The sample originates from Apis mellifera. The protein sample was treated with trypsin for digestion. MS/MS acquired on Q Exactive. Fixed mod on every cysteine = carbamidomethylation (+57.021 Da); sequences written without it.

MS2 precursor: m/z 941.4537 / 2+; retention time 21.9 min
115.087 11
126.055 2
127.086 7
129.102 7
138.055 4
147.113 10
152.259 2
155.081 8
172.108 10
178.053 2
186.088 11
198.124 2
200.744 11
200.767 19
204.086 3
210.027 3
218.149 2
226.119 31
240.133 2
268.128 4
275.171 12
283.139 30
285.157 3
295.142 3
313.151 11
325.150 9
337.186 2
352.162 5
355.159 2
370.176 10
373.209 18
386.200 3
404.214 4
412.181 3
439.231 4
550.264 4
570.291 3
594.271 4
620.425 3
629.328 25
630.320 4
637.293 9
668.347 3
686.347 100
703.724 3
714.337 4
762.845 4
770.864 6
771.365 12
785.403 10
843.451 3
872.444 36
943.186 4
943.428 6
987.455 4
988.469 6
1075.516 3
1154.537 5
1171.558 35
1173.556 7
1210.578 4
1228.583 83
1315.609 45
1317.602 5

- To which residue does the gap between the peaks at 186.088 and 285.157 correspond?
  With a residue mass of 99.068, valine (V) matches the gap of 99.069.

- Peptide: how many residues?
  Its length is 20 residues.

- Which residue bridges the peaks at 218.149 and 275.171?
  The gap is 57.022, which matches glycine (G), residue mass 57.021.

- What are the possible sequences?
    ANVGPQSGPSDSVGPQEGAK [0.99]

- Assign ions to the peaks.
  127.086 (int GP-CO) | 129.102 (y1-H2O) | 147.113 (y1) | 155.081 (int GP) | 186.088 (b2) | 198.124 (int PQ-CO) | 218.149 (y2) | 226.119 (int PQ) | 268.128 (b3-NH3) | 275.171 (y3) | 283.139 (int GPQ) | 285.157 (b3) | 295.142 (int PQS-H2O) | 313.151 (int PQS) | 325.150 (b4-NH3) | 355.159 (int PQE) | 386.200 (y4-H2O) | 404.214 (y4) | 412.181 (int GPQE) | 439.231 (b5) | 550.264 (b6-NH3) | 629.328 (y6) | 637.293 (b7-NH3) | 686.347 (y7) | 770.864 (y16++) | 872.444 (y9) | 1154.537 (y12-NH3) | 1171.558 (y12) | 1210.578 (y13-H2O) | 1228.583 (y13) | 1315.609 (y14)